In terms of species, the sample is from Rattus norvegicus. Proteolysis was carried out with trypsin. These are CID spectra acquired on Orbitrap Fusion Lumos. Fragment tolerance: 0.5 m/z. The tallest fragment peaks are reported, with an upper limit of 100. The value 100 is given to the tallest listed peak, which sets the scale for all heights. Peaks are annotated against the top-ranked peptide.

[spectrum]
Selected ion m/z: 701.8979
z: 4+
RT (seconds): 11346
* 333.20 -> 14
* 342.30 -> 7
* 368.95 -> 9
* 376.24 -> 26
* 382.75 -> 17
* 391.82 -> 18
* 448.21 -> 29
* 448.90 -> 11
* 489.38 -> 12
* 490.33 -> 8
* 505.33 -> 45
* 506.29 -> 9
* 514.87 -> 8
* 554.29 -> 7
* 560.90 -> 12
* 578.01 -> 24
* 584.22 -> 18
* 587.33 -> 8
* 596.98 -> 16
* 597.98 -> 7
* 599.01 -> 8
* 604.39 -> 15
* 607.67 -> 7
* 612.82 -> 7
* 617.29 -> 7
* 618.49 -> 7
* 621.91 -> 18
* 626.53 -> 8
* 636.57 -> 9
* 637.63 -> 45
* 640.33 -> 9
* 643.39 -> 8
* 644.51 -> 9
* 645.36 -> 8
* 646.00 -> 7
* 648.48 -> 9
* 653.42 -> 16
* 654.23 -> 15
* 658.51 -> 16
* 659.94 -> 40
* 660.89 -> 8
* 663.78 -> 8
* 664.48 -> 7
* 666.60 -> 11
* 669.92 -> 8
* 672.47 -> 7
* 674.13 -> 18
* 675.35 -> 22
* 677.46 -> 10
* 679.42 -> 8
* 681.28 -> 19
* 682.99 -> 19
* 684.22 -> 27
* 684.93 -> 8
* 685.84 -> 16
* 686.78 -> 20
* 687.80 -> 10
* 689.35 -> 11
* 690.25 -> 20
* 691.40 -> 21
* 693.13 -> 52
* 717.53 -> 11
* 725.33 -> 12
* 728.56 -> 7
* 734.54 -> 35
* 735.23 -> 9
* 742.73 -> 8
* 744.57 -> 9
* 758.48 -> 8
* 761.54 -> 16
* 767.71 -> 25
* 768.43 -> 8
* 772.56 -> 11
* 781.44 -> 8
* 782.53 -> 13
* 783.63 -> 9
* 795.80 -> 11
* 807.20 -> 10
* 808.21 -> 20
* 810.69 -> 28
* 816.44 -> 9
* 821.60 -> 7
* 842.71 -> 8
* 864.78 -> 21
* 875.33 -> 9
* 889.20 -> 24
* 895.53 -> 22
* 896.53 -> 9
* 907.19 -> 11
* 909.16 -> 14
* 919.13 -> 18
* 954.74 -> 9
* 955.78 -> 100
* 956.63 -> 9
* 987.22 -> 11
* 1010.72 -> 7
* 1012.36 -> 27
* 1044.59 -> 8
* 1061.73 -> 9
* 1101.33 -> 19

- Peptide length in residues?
  20 residues in total.

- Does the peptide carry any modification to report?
  Yes, specifically a TMT 6/10/11-plex tag on the N-terminus and a TMT 6/10/11-plex tag on K20.

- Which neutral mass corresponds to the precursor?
  Neutral mass: 2803.562 Da; formula: (m/z − 1.00728) × 4.

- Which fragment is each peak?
  342.30 is b4^2, 376.24 is y1, 391.82 is b5^2, 505.33 is y2, 506.29 is y2 13C, 514.87 is y7^2, 554.29 is a3, 596.98 is b9^2, 604.39 is y3, 637.63 is y14^3, 653.42 is b10^2, 717.53 is y4, 734.54 is b17^3, 782.53 is b5, 807.20 is y11^2, 842.71 is y12^2, 889.20 is b13^2, 895.53 is b6, 896.53 is b6 13C, 907.19 is y13^2, 955.78 is y14^2, 987.22 is b15^2, 1010.72 is y7-H2O, 1012.36 is y15^2, 1044.59 is b16^2, 1061.73 is y16^2, 1101.33 is b17^2

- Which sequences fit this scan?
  {"[TMT6plex]-TNHTVLPEALERWPVDLVEK[TMT6plex]": 0.99}